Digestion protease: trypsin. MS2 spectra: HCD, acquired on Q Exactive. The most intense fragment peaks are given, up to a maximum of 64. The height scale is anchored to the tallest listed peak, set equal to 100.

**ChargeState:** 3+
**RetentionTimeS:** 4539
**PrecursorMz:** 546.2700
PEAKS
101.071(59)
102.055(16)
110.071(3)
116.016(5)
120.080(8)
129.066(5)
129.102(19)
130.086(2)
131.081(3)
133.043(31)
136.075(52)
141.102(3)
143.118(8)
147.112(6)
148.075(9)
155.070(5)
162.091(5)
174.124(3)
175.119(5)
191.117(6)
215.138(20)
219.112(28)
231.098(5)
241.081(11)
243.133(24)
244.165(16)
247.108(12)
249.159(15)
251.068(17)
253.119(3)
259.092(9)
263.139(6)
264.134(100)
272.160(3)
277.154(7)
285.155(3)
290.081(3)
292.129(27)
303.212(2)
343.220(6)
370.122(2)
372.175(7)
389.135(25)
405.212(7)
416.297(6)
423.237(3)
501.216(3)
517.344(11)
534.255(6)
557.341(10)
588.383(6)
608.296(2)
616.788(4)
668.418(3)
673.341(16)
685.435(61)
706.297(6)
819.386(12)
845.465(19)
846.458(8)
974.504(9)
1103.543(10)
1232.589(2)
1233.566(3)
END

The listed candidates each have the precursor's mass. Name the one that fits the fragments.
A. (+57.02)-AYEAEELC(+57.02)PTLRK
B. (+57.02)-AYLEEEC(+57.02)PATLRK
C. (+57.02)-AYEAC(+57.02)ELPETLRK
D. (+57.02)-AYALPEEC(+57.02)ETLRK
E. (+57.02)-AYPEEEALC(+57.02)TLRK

B
Matched b and y ions stand at 7 for A, 17 for B, 7 for C, 7 for D and 7 for E.

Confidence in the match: fairly confident
Matched peaks: 264.134: a2 | 685.435: y6 | 101.071: a1 | 136.075: immonium Y | 133.043: immonium C(cam) | 292.129: b2 | 243.133: internal LE | 215.138: internal TL | 845.465: y7 | 129.102: y1-H2O | 673.341: y11^2 | 102.055: immonium E | 249.159: internal YL-CO | 517.344: y4 | 241.081: internal EE-H2O | 1103.543: y9 | 974.504: y8 | 259.092: internal EE | 372.175: internal LEE | 405.212: b3 | 277.154: internal YL | 147.112: y1 | 588.383: y5 | 416.297: y3 | 343.220: y6^2 | 534.255: b4 | 129.066: b1 | 231.098: internal EE-CO | 501.216: internal LEEE | 290.081: internal EC(+57.02) | 423.237: y7^2 | 1232.589: y10 | 303.212: y2 | 130.086: y1-NH3